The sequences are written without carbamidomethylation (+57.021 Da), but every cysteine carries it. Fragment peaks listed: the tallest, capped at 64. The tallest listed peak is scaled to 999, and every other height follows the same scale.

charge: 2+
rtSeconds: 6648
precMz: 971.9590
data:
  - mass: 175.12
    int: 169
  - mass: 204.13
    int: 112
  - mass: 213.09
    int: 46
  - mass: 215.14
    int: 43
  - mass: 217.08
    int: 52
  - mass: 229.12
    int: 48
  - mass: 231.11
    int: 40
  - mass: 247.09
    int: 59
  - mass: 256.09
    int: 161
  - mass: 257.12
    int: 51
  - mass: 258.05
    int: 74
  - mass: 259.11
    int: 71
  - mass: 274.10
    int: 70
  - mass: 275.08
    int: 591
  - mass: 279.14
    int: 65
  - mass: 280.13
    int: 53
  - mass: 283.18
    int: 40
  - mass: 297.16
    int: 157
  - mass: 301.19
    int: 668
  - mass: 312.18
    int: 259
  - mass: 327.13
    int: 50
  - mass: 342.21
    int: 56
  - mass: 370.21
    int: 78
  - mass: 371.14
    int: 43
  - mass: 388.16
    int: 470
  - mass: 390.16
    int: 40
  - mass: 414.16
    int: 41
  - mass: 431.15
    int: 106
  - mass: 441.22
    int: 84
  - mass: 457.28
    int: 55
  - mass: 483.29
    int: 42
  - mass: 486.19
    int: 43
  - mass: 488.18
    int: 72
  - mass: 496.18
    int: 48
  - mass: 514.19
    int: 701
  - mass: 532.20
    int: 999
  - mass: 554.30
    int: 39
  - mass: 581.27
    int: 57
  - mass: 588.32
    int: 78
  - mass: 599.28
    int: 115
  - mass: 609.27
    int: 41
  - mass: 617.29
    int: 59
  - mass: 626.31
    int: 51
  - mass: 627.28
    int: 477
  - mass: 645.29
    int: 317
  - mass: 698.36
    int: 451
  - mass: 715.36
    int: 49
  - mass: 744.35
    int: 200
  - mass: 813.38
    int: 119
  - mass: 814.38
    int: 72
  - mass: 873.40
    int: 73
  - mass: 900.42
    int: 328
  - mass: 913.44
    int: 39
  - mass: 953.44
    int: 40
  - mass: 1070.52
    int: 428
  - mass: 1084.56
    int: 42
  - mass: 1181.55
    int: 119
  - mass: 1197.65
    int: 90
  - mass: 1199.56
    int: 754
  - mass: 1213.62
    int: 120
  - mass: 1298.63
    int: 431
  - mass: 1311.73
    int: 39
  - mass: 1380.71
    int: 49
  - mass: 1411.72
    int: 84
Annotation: 175.12 y1+ | 215.14 internal-TL | 217.08 internal-DT | 229.12 internal-VE | 231.11 a2+ | 259.11 b2+ | 312.18 y2+ | 431.15 b4+ | 441.22 y3+ | 514.19 b5-H2O+ | 532.20 b5+ | 554.30 y4+ | 617.29 a6+ | 627.28 b6-H2O+ | 645.29 b6+ | 698.36 y6+ | 744.35 b7+ | 813.38 y7+ | 873.40 b8+ | 900.42 y8+ | 953.44 y9-H2O+ | 1070.52 y10+ | 1181.55 y11-H2O+ | 1199.56 y11+ | 1298.63 y12+ | 1411.72 y13+
Putative peptide: [-17.0265]-QFGDTLVEVASDGSIEHR (0.99)
Formula: C83H127N23O31
Calculated monoisotopic mass: 1941.9068 Da
Matched intensity: 62%
Bond coverage: 13 of 17
Protein's organism: Ruegeria pomeroyi
Precursor neutral mass: 1941.903 Da
Stretches of unproven order: Q1-F2, G3-D4, V9-A10, G13-S14
Probably mixed in: NCLIGAGALITENKEIPDNSLVMGVPGK, charge 3, m/z 970.84; its peaks: 204.13 y2+ | 275.08 b2+ | 301.19 y3+ | 388.16 b3+ | 457.28 y5+ | 588.32 y6+ | 1213.62 b12+

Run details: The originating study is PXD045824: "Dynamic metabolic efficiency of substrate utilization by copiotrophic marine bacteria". The study's record names Alteromonas macleodii and Ruegeria pomeroyi DSS-3. Conditions of this sample: strain: DSS-3; material: cells; medium: glucose + acetate. The peptides result from digestion with trypsin. The mass spectrometer was Orbitrap Fusion.